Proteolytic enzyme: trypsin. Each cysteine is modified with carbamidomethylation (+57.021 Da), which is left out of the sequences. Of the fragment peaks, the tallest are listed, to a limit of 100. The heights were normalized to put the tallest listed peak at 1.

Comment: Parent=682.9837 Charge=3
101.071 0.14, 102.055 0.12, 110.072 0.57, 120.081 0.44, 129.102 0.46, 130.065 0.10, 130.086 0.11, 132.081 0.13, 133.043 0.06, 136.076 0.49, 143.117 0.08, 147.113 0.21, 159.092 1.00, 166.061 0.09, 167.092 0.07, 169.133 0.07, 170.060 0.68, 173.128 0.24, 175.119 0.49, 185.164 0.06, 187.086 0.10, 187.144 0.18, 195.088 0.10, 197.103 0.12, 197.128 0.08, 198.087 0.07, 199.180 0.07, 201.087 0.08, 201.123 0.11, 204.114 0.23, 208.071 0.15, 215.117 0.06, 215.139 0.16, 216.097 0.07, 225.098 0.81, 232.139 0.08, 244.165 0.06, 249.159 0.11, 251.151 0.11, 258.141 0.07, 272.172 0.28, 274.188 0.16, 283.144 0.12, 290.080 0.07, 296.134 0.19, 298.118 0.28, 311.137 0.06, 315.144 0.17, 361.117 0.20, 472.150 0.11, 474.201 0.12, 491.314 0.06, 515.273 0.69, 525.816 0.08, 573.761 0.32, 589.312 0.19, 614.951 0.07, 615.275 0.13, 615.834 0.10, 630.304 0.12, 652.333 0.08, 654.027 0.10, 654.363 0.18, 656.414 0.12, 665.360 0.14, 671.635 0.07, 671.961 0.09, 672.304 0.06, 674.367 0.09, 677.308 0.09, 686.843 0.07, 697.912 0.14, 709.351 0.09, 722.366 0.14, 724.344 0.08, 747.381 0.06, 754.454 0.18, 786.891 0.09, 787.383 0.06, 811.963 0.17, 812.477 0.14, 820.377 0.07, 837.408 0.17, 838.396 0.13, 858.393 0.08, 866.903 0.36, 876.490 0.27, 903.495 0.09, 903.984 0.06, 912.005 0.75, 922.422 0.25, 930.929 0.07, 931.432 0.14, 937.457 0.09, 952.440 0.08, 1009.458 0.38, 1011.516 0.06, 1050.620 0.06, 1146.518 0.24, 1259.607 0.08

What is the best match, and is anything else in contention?
1. WQCEALLHGDQGHPWGR, probability 99%

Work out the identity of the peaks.
imm. W at 159.092; y4 at 515.273; imm. H at 110.072; y1 at 175.119; y9 at 1009.458; y15(2+) at 866.903; y10(2+) at 573.761; b2-NH3 at 298.118; y16-NH3(2+) at 922.422; y10 at 1146.518; internal CEA at 361.117; y7 at 837.408; b2 at 315.144; y16(2+)+i at 931.432; imm. Q at 101.071; y13(2+) at 722.366; imm. E at 102.055; internal CEAL at 474.201; y11(2+) at 630.304; y14(2+) at 786.891; precursor-NH3(3+) at 677.308; y6 at 709.351; y11 at 1259.607; y15-NH3(2+) at 858.393; y5 at 652.333; y8 at 952.440; y2 at 232.139; y12(2+) at 686.843; y4(2+) at 258.141; y7-NH3 at 820.377; y16(2+) at 930.929; y2-NH3 at 215.117; imm. C(cam) at 133.043

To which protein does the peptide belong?
Integrin alpha-M (Itgam, P05555), residues 503 to 519; the same sequence is also encoded elsewhere (other genes: 7).

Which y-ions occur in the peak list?
y1, y2, y4, y5, y6, y7, y8, y9, y10, y11, y12, y13, y14, y15 and y16.

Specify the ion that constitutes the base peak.
The peak at m/z 159.092 comes from imm. W, that is, the immonium ion of tryptophan.

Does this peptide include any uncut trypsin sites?
There are none.